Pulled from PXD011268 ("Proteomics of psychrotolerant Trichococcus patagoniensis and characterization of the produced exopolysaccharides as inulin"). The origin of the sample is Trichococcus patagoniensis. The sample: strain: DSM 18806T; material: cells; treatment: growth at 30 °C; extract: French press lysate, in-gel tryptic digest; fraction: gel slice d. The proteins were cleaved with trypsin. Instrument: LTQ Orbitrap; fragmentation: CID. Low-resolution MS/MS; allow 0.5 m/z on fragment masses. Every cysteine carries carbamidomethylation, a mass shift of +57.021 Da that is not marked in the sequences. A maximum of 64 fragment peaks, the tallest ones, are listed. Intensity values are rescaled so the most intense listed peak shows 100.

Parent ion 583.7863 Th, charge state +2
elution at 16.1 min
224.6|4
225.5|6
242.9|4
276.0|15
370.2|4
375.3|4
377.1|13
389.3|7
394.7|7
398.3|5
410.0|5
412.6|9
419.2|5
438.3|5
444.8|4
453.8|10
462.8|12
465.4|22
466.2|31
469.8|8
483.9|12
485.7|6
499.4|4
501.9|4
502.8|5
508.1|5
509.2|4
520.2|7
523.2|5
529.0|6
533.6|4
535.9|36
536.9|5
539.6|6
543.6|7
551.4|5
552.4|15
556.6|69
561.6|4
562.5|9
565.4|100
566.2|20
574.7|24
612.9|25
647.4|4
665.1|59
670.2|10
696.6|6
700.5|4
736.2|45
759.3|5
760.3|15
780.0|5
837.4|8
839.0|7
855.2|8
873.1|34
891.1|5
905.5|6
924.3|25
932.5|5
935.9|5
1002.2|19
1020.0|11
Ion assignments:
* 665.1 = y5
* 736.2 = y6
* 924.3 = y8
* 574.7 = p-H2O++
* 276.0 = y2
* 462.8 = y8++
* 837.4 = y7
* 242.9 = b2
ID: ELSTAEM(ox)IEK (very strong)
Chemical formula: C48H83N11O20S
Calculated monoisotopic mass: 1165.5537 Da
Backbone bonds with an ion: 5 of 9
Protein: Large ribosomal subunit protein uL29 (rpmC, A0A2T5IP75)
Protein positions: 8-17
Order not shown by the fragments: E1-L2, E6-I8, E9-K10